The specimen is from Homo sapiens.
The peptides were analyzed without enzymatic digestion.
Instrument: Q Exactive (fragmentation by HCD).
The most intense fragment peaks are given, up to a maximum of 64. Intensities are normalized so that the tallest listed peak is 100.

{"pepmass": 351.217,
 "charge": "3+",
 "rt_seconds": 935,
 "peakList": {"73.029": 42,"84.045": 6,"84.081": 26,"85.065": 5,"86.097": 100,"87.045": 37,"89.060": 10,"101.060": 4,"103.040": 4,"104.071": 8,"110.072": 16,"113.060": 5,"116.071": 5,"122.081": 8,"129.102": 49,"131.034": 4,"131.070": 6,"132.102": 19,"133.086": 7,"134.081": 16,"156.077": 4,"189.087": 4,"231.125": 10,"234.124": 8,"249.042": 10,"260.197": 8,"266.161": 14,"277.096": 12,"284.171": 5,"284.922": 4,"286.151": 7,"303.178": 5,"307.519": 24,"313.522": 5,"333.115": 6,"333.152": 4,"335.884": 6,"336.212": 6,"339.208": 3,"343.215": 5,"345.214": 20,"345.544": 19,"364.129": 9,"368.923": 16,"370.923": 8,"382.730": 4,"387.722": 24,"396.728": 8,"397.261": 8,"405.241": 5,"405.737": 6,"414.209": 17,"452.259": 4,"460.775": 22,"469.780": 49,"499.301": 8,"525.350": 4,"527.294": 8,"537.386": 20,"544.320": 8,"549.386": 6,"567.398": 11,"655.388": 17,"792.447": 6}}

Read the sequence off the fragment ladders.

Precursor m/z = 351.217, charge = 3+, neutral mass = 1050.629 Da.

y series (read from the C-terminus; start 19.018, water plus a proton):
y1 132.102: +113.084 = L/I
y2 260.197: +128.095 = K
y4 525.350: +265.153 = a gap consistent with H + K
Beyond the last y ion, up to the whole peptide (MH+): 526.29 = an open gap

b ladder from the N-terminus, baseline proton = 1.007:
b2 286.151: +285.144 = a gap consistent with E + R, or V + W
b3 414.209: +128.058 = Q
b4 527.294: +113.085 = L/I
b5 655.388: +128.094 = K
b6 792.447: +137.059 = H
The whole peptide (MH+ - H2O) lies 241.18 above the last b ion, matching a gap consistent with K + L/I

From these steps alone: <285.144>QLKHKL. Leu and Ile weigh the same, so both are written L.

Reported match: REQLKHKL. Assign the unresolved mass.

285.144 Da is RE, whose residues add up to 285.144.
Calculated mass 1050.630 Da; observed 1050.629 Da.

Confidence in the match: almost certain, 99%
Annotation: 84.045 immonium E-18 | 84.081 immonium K-17 | 86.097 immonium L/I | 110.072 immonium H | 132.102 y1 | 260.197 y2 | 286.151 b2 | 345.214 precursor-18^3 | 345.544 precursor-17^3 | 387.722 b6-18^2 | 396.728 b6^2 | 414.209 b3 | 452.259 b7-17^2 | 460.775 b7^2 | 499.301 a4 | 525.350 y4 | 527.294 b4 | 655.388 b5 | 792.447 b6